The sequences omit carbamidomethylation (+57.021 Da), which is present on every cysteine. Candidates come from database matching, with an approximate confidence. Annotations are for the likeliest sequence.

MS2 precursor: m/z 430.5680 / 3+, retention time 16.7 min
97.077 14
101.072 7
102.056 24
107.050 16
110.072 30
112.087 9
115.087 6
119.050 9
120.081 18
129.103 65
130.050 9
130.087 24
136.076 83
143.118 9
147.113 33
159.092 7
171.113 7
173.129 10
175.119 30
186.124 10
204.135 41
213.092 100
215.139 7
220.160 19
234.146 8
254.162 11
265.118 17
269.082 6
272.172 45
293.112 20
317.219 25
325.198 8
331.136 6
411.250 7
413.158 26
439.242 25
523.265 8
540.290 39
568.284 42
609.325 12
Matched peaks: 147.113 [y1] | 204.135 [y2] | 317.219 [y3] | 609.325 [y5] | 254.162 [b2] | 325.198 [b3] | 439.242 [b4] | 568.284 [b5] | 129.103 [y1-H2O] | 130.087 [y1-NH3] | 186.124 [y2-H2O] | 411.250 [a4] | 540.290 [a5] | 102.056 [E immonium] | 112.087 [R-NH3 immonium] | 136.076 [Y immonium]
Candidate: RPANEIYEIGK (prob. 99%)
Mods: none | Chemical formula: C57H92N16O18 | Monoisotopic mass: 1288.6776 Da | Precursor mass error: +3.6 ppm | Share of listed intensity explained: 51% | Bonds covered: 8 of 10 | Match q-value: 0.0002 | Measured neutral mass: 1288.682 Da

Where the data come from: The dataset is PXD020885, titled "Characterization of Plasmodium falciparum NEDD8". Organism(s): Saccharomyces cerevisiae. Enzyme used for proteolysis: trypsin. For these measurements the instrument was Q Exactive HF and fragmentation was done by HCD.